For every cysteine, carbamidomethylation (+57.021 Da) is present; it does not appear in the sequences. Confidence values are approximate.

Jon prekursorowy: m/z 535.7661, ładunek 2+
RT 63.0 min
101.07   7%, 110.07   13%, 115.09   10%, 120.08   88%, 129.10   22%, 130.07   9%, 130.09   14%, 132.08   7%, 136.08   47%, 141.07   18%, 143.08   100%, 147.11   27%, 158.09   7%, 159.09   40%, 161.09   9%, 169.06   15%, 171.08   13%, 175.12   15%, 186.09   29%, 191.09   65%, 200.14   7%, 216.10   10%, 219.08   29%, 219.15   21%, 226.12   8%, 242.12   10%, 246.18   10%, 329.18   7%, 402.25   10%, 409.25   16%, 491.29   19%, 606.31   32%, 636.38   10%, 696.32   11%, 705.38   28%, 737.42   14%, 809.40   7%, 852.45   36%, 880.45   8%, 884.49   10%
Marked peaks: {"y1 +K": 147.11, "y5": 491.29, "y6 +D": 606.31, "y7 +V": 705.38, "y8 +F": 852.45, "b2 +SM": 219.08, "y1-H2O": 129.10, "y1-NH3": 130.09, "a2": 191.09, "imm. F": 120.08}
Ranking:
1) SMFVDSGSLK, probability 0.99
Molecular formula: C46H75N11O16S | Calculated mass: 1069.5114 Da | Precursor error: +5.8 ppm | Share of listed intensity explained: 42% | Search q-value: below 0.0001 | Protein: Acyl-coenzyme A oxidase (PXP2, Q5AJD6) | Taxon: Candida albicans | Measured neutral mass: 1069.518 Da | Order not shown by the fragments: S1-M2, S6-L9
Further peaks fit a co-eluting peptide: ANFTNIYVK, 2+, precursor 535.29. Ions: b2 186.09, y2 246.18, y3 409.25, y5 636.38, y6 737.42, y7 884.49

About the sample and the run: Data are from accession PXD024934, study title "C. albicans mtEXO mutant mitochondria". The sample is from Candida albicans. Recorded for this sample: material: isolated mitochondria; extract: FASP trypsin digest. Proteolysis was carried out with trypsin. Spectra were acquired by HCD fragmentation; the instrument was LTQ Orbitrap Elite.